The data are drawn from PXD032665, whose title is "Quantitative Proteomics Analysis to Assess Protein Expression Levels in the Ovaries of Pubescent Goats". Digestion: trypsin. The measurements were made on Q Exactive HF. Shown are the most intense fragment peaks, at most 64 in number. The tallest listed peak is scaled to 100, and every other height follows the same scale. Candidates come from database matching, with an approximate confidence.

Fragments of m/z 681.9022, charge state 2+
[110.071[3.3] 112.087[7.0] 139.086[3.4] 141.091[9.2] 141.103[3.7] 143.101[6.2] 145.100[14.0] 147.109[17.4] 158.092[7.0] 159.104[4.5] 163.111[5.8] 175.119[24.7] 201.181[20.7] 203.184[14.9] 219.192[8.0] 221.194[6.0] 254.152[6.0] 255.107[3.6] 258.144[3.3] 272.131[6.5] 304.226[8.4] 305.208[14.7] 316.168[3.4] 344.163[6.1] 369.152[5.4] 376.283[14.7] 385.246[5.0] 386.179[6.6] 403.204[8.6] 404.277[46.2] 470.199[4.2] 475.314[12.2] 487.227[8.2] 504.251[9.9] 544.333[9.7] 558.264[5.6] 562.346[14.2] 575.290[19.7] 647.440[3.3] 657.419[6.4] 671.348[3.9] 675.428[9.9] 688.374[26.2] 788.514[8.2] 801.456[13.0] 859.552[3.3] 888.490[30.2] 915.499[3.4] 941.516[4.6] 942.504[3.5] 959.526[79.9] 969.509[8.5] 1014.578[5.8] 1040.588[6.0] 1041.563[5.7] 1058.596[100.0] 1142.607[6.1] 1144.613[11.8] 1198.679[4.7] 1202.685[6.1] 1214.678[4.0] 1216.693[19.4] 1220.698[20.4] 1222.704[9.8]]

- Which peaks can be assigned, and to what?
  - 959.526: y10
- 404.277: b1
- 888.490: y9
- 688.374: y7
- 175.119: y1
- 575.290: y6
- 376.283: a1
- 562.346: b3
- 801.456: y8
- 475.314: b2
- 504.251: y5
- 675.428: b4
- 544.333: b3-18
- 403.204: y4
- 487.227: y5-17
- 788.514: b5
- 112.087: imm R-17
- 158.092: y1-17
- 386.179: y4-17
- 272.131: y2-17
- 657.419: b4-18
- 558.264: y6-17
- 385.246: int ASIL
- 941.516: y10-18
- 671.348: y7-17
- 942.504: y10-17
- 647.440: a4
- 859.552: b6

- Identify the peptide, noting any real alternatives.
  (itraq8)-VASILATGGNR
P(correct): 99%

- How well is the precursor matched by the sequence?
  The calculated m/z comes out at 681.9040, for an error of -2.6 ppm.

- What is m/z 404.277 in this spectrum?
  It is b1 at m/z 404.277: the first residue (V), charge 1+.

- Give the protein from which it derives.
  Growth hormone inducible transmembrane protein (GHITM, A9LLG2), residues 333 to 343 (other genes whose proteins hold it: 1).